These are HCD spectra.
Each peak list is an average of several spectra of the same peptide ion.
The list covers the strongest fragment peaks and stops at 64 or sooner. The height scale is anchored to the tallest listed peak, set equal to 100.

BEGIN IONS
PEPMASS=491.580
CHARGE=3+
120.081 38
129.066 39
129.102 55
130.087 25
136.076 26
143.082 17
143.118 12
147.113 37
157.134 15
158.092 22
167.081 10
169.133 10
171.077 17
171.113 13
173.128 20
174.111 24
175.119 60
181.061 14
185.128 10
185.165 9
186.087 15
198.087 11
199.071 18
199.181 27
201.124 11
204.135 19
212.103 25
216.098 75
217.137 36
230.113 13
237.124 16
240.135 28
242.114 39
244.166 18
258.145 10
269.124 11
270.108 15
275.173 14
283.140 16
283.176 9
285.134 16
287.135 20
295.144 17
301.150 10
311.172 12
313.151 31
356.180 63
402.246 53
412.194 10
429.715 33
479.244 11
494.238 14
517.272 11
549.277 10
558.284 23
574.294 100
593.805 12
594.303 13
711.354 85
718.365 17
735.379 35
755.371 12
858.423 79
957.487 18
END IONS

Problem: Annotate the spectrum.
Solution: 175.119 [y1] | 402.246 [y3] | 517.272 [y4] | 574.294 [y5] | 711.354 [y6] | 356.180 [y6^2] | 858.423 [y7] | 429.715 [y7^2] | 957.487 [y8] | 479.244 [y8^2] | 558.284 [y10^2] | 593.805 [y11^2] | 216.098 [b2] | 287.135 [b3] | 158.092 [y1-NH3] | 549.277 [y10-H2O^2] | 198.087 [b2-H2O] | 199.071 [b2-NH3] | 269.124 [b3-H2O] | 270.108 [b3-NH3] | 129.066 [internal AG] | 143.082 [internal AA] | 173.128 [internal TV-CO] | 186.087 [internal NA] | 201.124 [internal TV] | 212.103 [internal AGT-H2O] | 230.113 [internal AGT] | 240.135 [internal GTV-H2O] | 258.145 [internal GTV] | 285.134 [internal FH] | 301.150 [internal AAGT] | 120.081 [immonium F] | 594.303 [y11^2 13C]

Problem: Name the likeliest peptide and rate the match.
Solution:
  TNAAGTVFHGDINR (high, 99%)